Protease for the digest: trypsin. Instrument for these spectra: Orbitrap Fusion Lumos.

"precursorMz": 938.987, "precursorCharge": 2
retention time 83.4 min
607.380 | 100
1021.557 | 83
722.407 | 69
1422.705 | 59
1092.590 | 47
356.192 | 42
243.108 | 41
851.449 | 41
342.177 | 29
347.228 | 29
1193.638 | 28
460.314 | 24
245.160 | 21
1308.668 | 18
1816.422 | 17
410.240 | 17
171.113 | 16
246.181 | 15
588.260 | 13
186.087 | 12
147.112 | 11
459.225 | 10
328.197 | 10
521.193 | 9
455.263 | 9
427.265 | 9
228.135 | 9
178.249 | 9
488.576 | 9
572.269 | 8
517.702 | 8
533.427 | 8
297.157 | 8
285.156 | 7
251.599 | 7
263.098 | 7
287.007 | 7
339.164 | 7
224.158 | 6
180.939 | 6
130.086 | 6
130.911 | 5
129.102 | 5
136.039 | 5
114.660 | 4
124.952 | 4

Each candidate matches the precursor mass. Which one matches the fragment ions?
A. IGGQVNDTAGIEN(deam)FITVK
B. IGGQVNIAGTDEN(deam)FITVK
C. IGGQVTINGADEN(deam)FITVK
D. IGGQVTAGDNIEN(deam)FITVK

It's A: IGGQVNDTAGIEN(deam)FITVK. Matching b and y ions: 16 for A, 13 for B, 12 for C and 12 for D.

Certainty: 0.99
Explained peaks:
y5 607.380
y9 1021.557
y6 722.407
y13 1422.705
y10 1092.590
b4 356.192
internal-GGQ 243.108
y7 851.449
internal-QVN 342.177
y3 347.228
y11 1193.638
y4 460.314
y12 1308.668
b2 171.113
y2 246.181
internal-GQ 186.087
y1 147.112
a4 328.197
b5 455.263
a5 427.265
b3 228.135
internal-GQV 285.156
b4-NH3 339.164
y1-NH3 130.086
y1-H2O 129.102